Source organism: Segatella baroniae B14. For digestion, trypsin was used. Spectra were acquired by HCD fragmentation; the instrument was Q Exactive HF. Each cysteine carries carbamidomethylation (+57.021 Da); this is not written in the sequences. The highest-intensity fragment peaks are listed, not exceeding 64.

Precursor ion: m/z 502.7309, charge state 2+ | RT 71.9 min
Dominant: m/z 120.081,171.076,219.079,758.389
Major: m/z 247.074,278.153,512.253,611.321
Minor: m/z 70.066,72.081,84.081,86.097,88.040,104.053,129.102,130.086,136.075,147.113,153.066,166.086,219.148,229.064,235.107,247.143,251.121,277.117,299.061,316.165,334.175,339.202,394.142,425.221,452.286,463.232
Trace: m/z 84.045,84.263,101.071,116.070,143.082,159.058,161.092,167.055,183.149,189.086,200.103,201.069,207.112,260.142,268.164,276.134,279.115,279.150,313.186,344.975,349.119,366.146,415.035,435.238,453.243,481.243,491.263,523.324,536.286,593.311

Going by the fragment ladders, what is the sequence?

Precursor m/z = 502.7309, charge = 2+, neutral mass = 1003.447 Da.

For the y series, read from the C-terminus and start from water plus a proton (19.018):
y1 147.113: +128.095 = K
y2 278.153: +131.040 = M
y3 425.221: +147.068 = F
y4 512.253: +87.032 = S
y5 611.321: +99.068 = V
y6 758.389: +147.068 = F
From the last y ion up to MH+: 246.07 = a mass that would fit D + M

Start at 1.007 (a proton) and follow the b series from the N-terminus:
b2 247.074: +246.067 = a mass that would fit D + M
b3 394.142: +147.068 = F

That gives (246.067 Da)FVSFMK; these steps do not settle the rest.

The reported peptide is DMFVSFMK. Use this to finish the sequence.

246.067 Da is DM, whose residues add up to 246.067.
The whole peptide comes to 1003.451 Da, against 1003.447 measured.

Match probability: 99%
Labelled peaks:
mz,ion
219.08,a2
120.08,immonium F
758.39,y6
512.25,y4
611.32,y5
247.07,b2
278.15,y2
147.11,y1
316.17,int. FVS-18
104.05,immonium M
219.15,int. FV-28
334.18,int. FVS
425.22,y3
129.10,y1-18
235.11,int. SF
247.14,int. FV
130.09,y1-17
84.08,immonium K-17
72.08,immonium V
229.06,b2-18
251.12,int. MF-28
88.04,a1
394.14,b3
207.11,int. SF-28
260.14,y2-18
366.15,a3
481.24,int. FVSF
593.31,y5-18
279.12,int. MF